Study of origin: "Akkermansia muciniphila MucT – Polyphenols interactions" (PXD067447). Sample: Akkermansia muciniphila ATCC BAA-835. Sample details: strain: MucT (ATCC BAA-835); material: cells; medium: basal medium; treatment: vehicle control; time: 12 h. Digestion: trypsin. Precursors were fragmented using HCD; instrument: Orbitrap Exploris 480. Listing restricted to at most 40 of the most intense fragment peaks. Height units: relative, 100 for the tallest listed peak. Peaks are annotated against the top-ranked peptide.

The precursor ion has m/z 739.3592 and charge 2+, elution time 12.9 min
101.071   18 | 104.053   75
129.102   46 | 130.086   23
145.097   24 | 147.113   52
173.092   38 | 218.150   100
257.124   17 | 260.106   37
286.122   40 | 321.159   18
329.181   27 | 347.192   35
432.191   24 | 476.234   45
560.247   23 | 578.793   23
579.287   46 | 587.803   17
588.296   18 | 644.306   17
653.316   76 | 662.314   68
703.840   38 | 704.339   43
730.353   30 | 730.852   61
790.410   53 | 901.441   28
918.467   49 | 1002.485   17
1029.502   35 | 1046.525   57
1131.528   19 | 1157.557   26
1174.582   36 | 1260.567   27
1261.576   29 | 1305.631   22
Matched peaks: imm. Q = 101.071, imm. M = 104.053, y1-H2O = 129.102, y1-NH3 = 130.086, a2 = 145.097, y1 = 147.113, b2 = 173.092, y2 = 218.150, int(QQ) = 257.124, int(MQ) = 260.106, b3-H2O = 286.122, y3-H2O = 329.181, y3 = 347.192, b4 = 432.191, y4 = 476.234, b5 = 560.247, y9-H2O++ = 578.793, y9-NH3++ = 579.287, y5-H2O = 644.306, y10++ = 653.316, y5 = 662.314, y11++ = 703.840, y11++ isotope = 704.339, precursor-H2O++ = 730.353, precursor-NH3++ = 730.852, y6 = 790.410, y7-NH3 = 901.441, y7 = 918.467, b8 = 1002.485, y8-NH3 = 1029.502, y8 = 1046.525, b9 = 1131.528, y9-NH3 = 1157.557, y9 = 1174.582, b10 = 1260.567, b10 isotope = 1261.576, y10 = 1305.631
Best candidate: ATMQQQKWEEAK
Probability: 99%
Modified residues: none; Chemical formula: C63H100N18O21S; Monoisotopic mass: 1476.7031 Da; Precursor mass error: +0.5 ppm; Matched intensity: 96%; Source protein: Tetratricopeptide repeat protein (Amuc_1443, B2UKZ2); Position in protein: 187-198; Stretches of unproven order: none